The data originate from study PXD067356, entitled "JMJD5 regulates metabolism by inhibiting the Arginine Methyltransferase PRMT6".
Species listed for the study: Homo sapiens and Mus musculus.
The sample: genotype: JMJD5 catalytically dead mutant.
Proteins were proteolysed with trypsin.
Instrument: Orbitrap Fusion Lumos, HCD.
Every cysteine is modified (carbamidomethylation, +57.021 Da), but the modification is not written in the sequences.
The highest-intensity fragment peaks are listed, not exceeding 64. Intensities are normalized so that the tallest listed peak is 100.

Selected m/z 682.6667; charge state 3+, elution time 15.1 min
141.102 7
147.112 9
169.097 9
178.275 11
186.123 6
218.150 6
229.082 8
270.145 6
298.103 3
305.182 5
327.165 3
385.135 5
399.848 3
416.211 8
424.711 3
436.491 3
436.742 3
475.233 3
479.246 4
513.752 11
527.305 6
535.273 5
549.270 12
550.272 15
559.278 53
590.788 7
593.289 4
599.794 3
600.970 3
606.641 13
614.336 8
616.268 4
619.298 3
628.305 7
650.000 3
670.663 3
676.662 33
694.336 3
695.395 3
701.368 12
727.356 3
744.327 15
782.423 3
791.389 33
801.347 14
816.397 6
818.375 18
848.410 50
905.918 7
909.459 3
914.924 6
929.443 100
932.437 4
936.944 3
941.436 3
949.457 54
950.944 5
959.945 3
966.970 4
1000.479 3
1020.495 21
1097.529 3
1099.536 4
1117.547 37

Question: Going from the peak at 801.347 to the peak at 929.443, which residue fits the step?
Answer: The spacing comes out at 128.096. That corresponds to lysine (K), residue mass 128.095.

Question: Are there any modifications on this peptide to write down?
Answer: Yes. Mods: acetylation on the N-terminus.

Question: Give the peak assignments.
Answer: y1 147.112, y2 218.150, y3 305.182, y5 479.246, y6 593.289, y7 694.336, y8 791.389, y9 848.410, y9^2 424.711, y10 949.457, y10^2 475.233, y11 1020.495, y12 1117.547, y12^2 559.278, y20^2 909.459, y20^3 606.641, y21^2 966.970, b2 229.082, b6 616.268, b8 744.327, b9 801.347, b10 929.443, b11^2 513.752, b12 1097.529, b12^2 549.270, b13^2 599.794, b14^2 628.305, b16^2 727.356, b20^2 914.924, y10-17 932.437, y12-18 1099.536, y12-18^2 550.272, b3-18 298.103, b4-18 385.135, b13-18^2 590.788, b14-18^2 619.298, b20-18^2 905.918, b21-18^2 941.436, precursor-18^3 676.662, internal PA-28 141.102, internal PA 169.097, internal GK 186.123, internal PAT 270.145, internal PATG 327.165

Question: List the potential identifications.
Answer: {"[Acetyl]-ADSSGRGAGKPATGPTNSSSAK": "high"}